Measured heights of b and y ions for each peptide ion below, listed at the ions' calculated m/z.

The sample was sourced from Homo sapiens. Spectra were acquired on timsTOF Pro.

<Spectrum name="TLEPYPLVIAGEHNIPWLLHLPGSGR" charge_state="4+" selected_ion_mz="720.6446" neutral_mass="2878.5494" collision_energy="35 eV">
<ions>
<Peak moz="215.1390" int="79" label="b2"/>
<Peak moz="362.1985" int="65" label="y7++"/>
<Peak moz="473.2467" int="44" label="y5"/>
<Peak moz="586.3307" int="84" label="y6"/>
<Peak moz="723.3896" int="59" label="y7"/>
<Peak moz="730.4120" int="65" label="y13++"/>
<Peak moz="814.4345" int="93" label="b7"/>
<Peak moz="836.4737" int="30" label="y8"/>
<Peak moz="927.4921" int="63" label="y17++"/>
<Peak moz="949.5578" int="42" label="y9"/>
<Peak moz="984.0341" int="66" label="y18++"/>
<Peak moz="1033.5684" int="97" label="y19++"/>
<Peak moz="1090.1104" int="100" label="y20++"/>
<Peak moz="1138.6367" int="46" label="y21++"/>
</ions>
</Spectrum>

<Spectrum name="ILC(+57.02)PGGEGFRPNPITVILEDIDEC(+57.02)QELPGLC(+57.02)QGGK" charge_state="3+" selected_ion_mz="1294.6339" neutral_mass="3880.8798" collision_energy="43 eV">
<ions>
<Peak moz="387.2061" int="39" label="b3"/>
<Peak moz="549.2449" int="27" label="y5"/>
<Peak moz="719.3505" int="36" label="y7"/>
<Peak moz="816.4033" int="52" label="y8"/>
<Peak moz="911.4876" int="100" label="b17++"/>
<Peak moz="929.4873" int="21" label="y9"/>
<Peak moz="931.4342" int="48" label="b9"/>
<Peak moz="968.0297" int="97" label="b18++"/>
<Peak moz="1146.6064" int="36" label="b21++"/>
<Peak moz="1186.5885" int="35" label="y11"/>
<Peak moz="1268.6412" int="23" label="b23++"/>
<Peak moz="1533.7491" int="6" label="b27++"/>
<Peak moz="1667.3284" int="6" label="b30++"/>
</ions>
</Spectrum>

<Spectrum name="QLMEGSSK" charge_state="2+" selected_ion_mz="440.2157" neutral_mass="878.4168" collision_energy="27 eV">
<ions>
<Peak moz="321.1768" int="83" label="y3"/>
<Peak moz="373.1904" int="38" label="b3"/>
<Peak moz="378.1983" int="84" label="y4"/>
<Peak moz="507.2409" int="58" label="y5"/>
<Peak moz="638.2814" int="100" label="y6"/>
<Peak moz="733.3185" int="44" label="b7"/>
<Peak moz="751.3655" int="36" label="y7"/>
</ions>
</Spectrum>

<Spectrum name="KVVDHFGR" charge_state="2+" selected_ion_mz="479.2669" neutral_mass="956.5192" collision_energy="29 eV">
<ions>
<Peak moz="232.1404" int="100" label="y2"/>
<Peak moz="516.2678" int="85" label="y4"/>
<Peak moz="631.2947" int="77" label="y5"/>
<Peak moz="730.3631" int="61" label="y6"/>
<Peak moz="829.4315" int="57" label="y7"/>
</ions>
</Spectrum>

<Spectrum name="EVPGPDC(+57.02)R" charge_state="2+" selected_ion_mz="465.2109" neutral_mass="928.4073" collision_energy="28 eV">
<ions>
<Peak moz="335.1496" int="49" label="y2"/>
<Peak moz="450.1765" int="60" label="y3"/>
<Peak moz="547.2293" int="93" label="y4"/>
<Peak moz="604.2508" int="100" label="y5"/>
<Peak moz="701.3035" int="93" label="y6"/>
</ions>
</Spectrum>

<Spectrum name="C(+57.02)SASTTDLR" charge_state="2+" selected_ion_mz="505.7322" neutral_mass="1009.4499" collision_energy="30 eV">
<ions>
<Peak moz="288.2030" int="26" label="y2"/>
<Peak moz="319.1071" int="8" label="b3"/>
<Peak moz="504.2776" int="20" label="y4"/>
<Peak moz="605.3253" int="19" label="y5"/>
<Peak moz="692.3574" int="100" label="y6"/>
<Peak moz="763.3945" int="48" label="y7"/>
<Peak moz="850.4265" int="26" label="y8"/>
</ions>
</Spectrum>

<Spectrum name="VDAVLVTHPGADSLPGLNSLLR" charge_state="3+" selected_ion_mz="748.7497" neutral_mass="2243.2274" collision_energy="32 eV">
<ions>
<Peak moz="286.1397" int="79" label="b3"/>
<Peak moz="385.2082" int="43" label="b4"/>
<Peak moz="435.2638" int="100" label="y8++"/>
<Peak moz="498.2922" int="50" label="b5"/>
<Peak moz="597.3607" int="46" label="b6"/>
<Peak moz="602.3621" int="37" label="y5"/>
<Peak moz="631.8224" int="71" label="b13++"/>
<Peak moz="698.4083" int="36" label="b7"/>
<Peak moz="705.3910" int="66" label="y14++"/>
<Peak moz="772.4676" int="54" label="y7"/>
<Peak moz="824.4443" int="90" label="y16++"/>
<Peak moz="835.4672" int="37" label="b8"/>
<Peak moz="869.5203" int="95" label="y8"/>
<Peak moz="873.9785" int="16" label="y17++"/>
<Peak moz="930.5205" int="64" label="y18++"/>
<Peak moz="932.5200" int="91" label="b9"/>
<Peak moz="980.0547" int="79" label="y19++"/>
<Peak moz="1015.5733" int="81" label="y20++"/>
<Peak moz="1069.6365" int="21" label="y10"/>
<Peak moz="1073.0868" int="71" label="y21++"/>
<Peak moz="1262.6376" int="44" label="b13"/>
<Peak moz="1375.7216" int="44" label="b14"/>
</ions>
</Spectrum>